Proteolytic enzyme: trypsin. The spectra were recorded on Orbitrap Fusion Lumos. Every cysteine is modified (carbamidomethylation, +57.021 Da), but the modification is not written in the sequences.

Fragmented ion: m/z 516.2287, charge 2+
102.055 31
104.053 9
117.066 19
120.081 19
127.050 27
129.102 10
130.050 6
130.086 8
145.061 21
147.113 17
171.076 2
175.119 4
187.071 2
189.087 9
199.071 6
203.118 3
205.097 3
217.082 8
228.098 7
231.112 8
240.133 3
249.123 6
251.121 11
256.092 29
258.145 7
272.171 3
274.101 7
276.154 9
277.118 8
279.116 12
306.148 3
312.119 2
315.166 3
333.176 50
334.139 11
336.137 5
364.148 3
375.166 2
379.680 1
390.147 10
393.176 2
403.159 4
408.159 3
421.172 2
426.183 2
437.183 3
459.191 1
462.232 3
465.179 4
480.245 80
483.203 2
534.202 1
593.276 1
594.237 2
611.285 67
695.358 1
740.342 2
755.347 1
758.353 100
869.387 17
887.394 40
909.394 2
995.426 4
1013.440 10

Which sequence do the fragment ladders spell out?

Precursor m/z 516.2287 at 2+ works out to 1030.443 Da neutral mass.

y ions in order from the C-terminus, measured from water plus a proton (19.018):
y1 147.113: +128.095 = K
y2 276.154: +129.041 = E
y3 333.176: +57.022 = G
y4 480.245: +147.069 = F
y5 611.285: +131.040 = M
y6 758.353: +147.068 = F
y7 887.394: +129.041 = E
Gap between the last y ion and the whole peptide (MH+): 144.06 = maybe G + S; order not shown

Stepping through the b ions from the N-terminus, beginning from a proton (1.007):
b2 145.061: +144.054 = maybe G + S; order not shown
b3 274.101: +129.040 = E
b4 421.172: +147.071 = F

Result: [144.054]EFMFGEK, incomplete where a mass is shown.

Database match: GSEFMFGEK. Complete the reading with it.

GS accounts for the 144.054 gap (calc. 144.053).
Whole peptide: calculated 1030.443 Da, measured 1030.443.

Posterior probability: 99%
Assignments:
102.06 → imm E
104.05 → imm M
117.07 → a(2)
120.08 → imm F
127.05 → b(2)-H2O
129.10 → y(1)-H2O
130.09 → y(1)-NH3
145.06 → b(2)
147.11 → y(1)
187.07 → int(GE)
189.09 → int(SE-CO)
199.07 → int(SE-H2O)
205.10 → int(FG)
217.08 → int(SE)
249.12 → int(EF-CO)
251.12 → int(FM-CO)
256.09 → b(3)-H2O
258.15 → y(2)-H2O
274.10 → b(3)
276.15 → y(2)
277.12 → int(EF)
279.12 → int(FM)
306.15 → y(5)(2+)
315.17 → y(3)-H2O
333.18 → y(3)
334.14 → int(FGE)
336.14 → int(MFG)
364.15 → int(SEF)
379.68 → y(6)(2+)
390.15 → int(EFM-H2O)
393.18 → a(4)
403.16 → b(4)-H2O
408.16 → int(EFM)
421.17 → b(4)
426.18 → int(FMF)
462.23 → y(4)-H2O
465.18 → int(MFGE)
480.25 → y(4)
483.20 → int(FMFG)
534.20 → b(5)-H2O
593.28 → y(5)-H2O
611.29 → y(5)
740.34 → y(6)-H2O
758.35 → y(6)
869.39 → y(7)-H2O
887.39 → y(7)